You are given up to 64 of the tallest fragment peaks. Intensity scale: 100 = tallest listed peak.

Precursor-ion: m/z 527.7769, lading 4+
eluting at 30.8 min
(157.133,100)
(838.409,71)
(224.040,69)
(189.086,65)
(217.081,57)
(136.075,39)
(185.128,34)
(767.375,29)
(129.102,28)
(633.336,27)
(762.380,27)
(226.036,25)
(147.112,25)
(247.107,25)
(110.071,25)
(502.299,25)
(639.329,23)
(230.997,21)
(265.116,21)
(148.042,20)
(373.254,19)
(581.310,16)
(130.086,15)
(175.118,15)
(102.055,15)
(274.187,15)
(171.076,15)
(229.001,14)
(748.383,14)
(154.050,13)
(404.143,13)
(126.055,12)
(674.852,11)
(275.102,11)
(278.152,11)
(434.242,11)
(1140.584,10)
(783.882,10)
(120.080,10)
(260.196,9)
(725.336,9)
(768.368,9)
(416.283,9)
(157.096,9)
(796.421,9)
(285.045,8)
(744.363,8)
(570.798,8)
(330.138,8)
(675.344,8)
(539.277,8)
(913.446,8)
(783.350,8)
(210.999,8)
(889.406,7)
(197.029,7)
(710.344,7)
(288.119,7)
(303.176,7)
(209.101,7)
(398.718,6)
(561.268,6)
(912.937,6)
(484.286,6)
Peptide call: AIVGSNAFAHSSGIHQDGVLK (prob. 0.99)
Modified residues: none | Monoisotopic mass: 2107.0811 Da | Precursor error: -1.2 ppm | Share of listed intensity explained: 30% | Backbone bonds with an ion: 10 of 20 | Measured neutral mass: 2107.078 Da | Order not fixed by the main ion series: A1-I2, G4-A7, S11-I14, H15-D17, G18-V19
Fragment matches:
(157.133,100) (a2)
(838.409,71) (n/a)
(224.040,69) (n/a)
(189.086,65) (n/a)
(217.081,57) (n/a)
(136.075,39) (n/a)
(185.128,34) (b2)
(767.375,29) (n/a)
(129.102,28) (y1-H2O)
(633.336,27) (n/a)
(762.380,27) (n/a)
(226.036,25) (n/a)
(147.112,25) (y1)
(247.107,25) (n/a)
(110.071,25) (immonium H)
(502.299,25) (n/a)
(639.329,23) (y12++)
(230.997,21) (n/a)
(265.116,21) (n/a)
(148.042,20) (n/a)
(373.254,19) (n/a)
(581.310,16) (n/a)
(130.086,15) (y1-NH3)
(175.118,15) (n/a)
(102.055,15) (n/a)
(274.187,15) (n/a)
(171.076,15) (n/a)
(229.001,14) (n/a)
(748.383,14) (y14++)
(154.050,13) (n/a)
(404.143,13) (n/a)
(126.055,12) (n/a)
(674.852,11) (y13++)
(275.102,11) (n/a)
(278.152,11) (n/a)
(434.242,11) (n/a)
(1140.584,10) (y11)
(783.882,10) (n/a)
(120.080,10) (immonium F)
(260.196,9) (y2)
(725.336,9) (n/a)
(768.368,9) (n/a)
(416.283,9) (y4)
(157.096,9) (n/a)
(796.421,9) (y7)
(285.045,8) (n/a)
(744.363,8) (n/a)
(570.798,8) (y11++)
(330.138,8) (int(GSNA))
(675.344,8) (n/a)
(539.277,8) (n/a)
(913.446,8) (y18++ iso1)
(783.350,8) (n/a)
(210.999,8) (n/a)
(889.406,7) (n/a)
(197.029,7) (n/a)
(710.344,7) (n/a)
(288.119,7) (n/a)
(303.176,7) (n/a)
(209.101,7) (n/a)
(398.718,6) (y7++)
(561.268,6) (n/a)
(912.937,6) (y18++)
(484.286,6) (n/a)

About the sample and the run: The peptides come from proteins digested with trypsin. The instrument used was Q Exactive HF.